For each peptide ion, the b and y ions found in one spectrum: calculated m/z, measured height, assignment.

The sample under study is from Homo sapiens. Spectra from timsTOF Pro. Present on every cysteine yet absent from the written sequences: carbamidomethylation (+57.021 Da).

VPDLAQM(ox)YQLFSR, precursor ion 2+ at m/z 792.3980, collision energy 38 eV
312.16 75 b3
409.22 53 y3
425.24 100 b4
496.28 98 b5
522.30 44 y4
650.36 37 y5
771.37 42 b7
813.43 40 y6
960.46 64 y7
1062.49 8 b9
1088.52 8 y8
1159.56 72 y9
1175.58 27 b10
1387.67 21 y11

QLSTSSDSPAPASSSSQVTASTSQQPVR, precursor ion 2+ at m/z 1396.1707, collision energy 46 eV
371.24 62 y3
499.30 31 y4
714.39 100 y6
719.32 23 b7
815.44 42 y7
902.47 11 y8
974.44 12 b10
1074.55 24 y10
1142.53 33 b12
1173.62 23 y11
1403.63 10 b15
1562.78 22 y15
1618.72 32 b17

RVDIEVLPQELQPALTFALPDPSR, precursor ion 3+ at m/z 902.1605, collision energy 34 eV
359.20 22 y3
371.20 20 b3
413.25 21 b7^2
474.23 22 y4
484.29 9 b4
525.80 30 b9^2
571.28 100 y5
590.32 52 b10^2
613.33 18 b5
642.85 20 y12^2
646.86 30 b11^2
684.37 40 y6
706.88 22 y13^2
710.89 25 b12^2
712.40 25 b6
755.40 27 y7
794.94 28 b14^2
825.48 80 b7
851.48 8 b15^2
902.00 21 b16^2
902.47 29 y8
940.50 16 y17^2
997.04 13 y18^2
1003.52 19 y9
1011.06 19 b18^2
1050.59 22 b9
1067.60 15 b19^2
1116.60 19 y10
1173.64 18 b21^2
1179.64 3 b10
1284.69 25 y12
1292.72 14 b11
1412.75 10 y13
1420.78 15 b12
1525.84 14 y14

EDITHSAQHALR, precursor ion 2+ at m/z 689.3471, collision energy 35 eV
245.08 39 b2
358.16 100 b3
359.24 23 y3
459.21 65 b4
496.30 57 y4
596.27 36 b5
624.36 77 y5
683.30 25 b6
695.39 78 y6
754.34 32 b7
782.43 85 y7
882.40 50 b8
919.49 52 y8
1020.53 49 y9
1133.62 69 y10

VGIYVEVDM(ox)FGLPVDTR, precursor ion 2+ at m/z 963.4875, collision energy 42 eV
276.17 5 y2
391.19 30 y3
433.24 23 b4
490.26 15 y4
532.31 24 b5
587.31 100 y5
661.36 39 b6
700.40 12 y6
757.42 24 y7
760.42 22 b7
875.45 30 b8
1051.52 7 y9
1166.55 35 y10
1226.58 29 b11
1265.62 34 y11
1394.66 32 y12